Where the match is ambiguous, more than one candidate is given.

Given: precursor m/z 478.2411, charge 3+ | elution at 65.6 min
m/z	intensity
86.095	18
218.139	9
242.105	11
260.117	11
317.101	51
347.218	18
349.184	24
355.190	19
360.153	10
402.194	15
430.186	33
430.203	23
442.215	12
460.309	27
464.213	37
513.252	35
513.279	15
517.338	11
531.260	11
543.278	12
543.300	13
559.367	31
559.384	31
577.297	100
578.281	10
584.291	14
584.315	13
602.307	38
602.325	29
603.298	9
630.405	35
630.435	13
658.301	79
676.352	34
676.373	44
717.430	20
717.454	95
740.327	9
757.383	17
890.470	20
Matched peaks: 349.184 (y3 +MAK), 464.213 (y4 +D), 577.297 (y5 +L), 676.373 (y6 +V), 890.470 (y8 +DV), 430.186 (b4), 543.278 (b5 +I), 658.301 (b6 +D), 757.383 (b7 +V), 402.194 (a4), 86.095 (imm(L/I))
Top candidate: [+57.0215]-SGDLIDVVLDMAK
Confidence in the match: moderate

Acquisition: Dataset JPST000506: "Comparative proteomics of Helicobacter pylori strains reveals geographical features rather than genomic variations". Recorded for this sample: organism: Helicobacter pylori. Peptides were generated by digestion with trypsin.